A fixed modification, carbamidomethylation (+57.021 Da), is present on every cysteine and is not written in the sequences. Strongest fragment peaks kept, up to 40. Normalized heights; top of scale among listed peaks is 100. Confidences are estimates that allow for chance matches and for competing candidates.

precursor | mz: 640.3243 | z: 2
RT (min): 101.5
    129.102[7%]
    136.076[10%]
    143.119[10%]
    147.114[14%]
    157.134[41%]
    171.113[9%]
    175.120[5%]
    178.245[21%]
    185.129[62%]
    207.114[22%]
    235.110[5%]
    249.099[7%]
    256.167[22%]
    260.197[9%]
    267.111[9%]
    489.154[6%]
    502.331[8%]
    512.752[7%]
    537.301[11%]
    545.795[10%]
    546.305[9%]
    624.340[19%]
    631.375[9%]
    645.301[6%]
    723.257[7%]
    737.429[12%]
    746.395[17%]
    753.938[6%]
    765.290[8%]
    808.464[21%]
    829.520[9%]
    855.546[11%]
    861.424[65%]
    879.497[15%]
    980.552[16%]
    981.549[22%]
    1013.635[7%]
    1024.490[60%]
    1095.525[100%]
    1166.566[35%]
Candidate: LAAYDDEELLK
Estimated confidence: very strong
PTMs: none; Mass error: -0.2 ppm; Intensity explained: 66%; Cleavages seen: 9 of 10; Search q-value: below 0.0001; Species: Caenorhabditis elegans; Precursor neutral mass: 1278.634 Da; Order not shown by the fragments: E8-L9
Fragment assignments: y1 = 147.114 | y2 = 260.197 | y4 = 502.331 | y5 = 631.375 | y6 = 746.395 | y7 = 861.424 | y8 = 1024.490 | y8++ = 512.752 | y9 = 1095.525 | y10 = 1166.566 | b2 = 185.129 | b3 = 256.167 | y1-H2O = 129.102 | a2 = 157.134 | int. AY-CO = 207.114 | int. AY = 235.110 | immonium Y = 136.076

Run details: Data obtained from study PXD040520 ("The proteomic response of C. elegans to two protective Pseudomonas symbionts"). Biological source: Caenorhabditis elegans. Sample details: material: whole body; genotype: wild type; treatment: Pseudomonas lurida MYb11; time: 12 h post L4 (young adult); medium: peptone-free medium plates. Cleavage enzyme: trypsin. These are HCD spectra acquired on Orbitrap Fusion Lumos.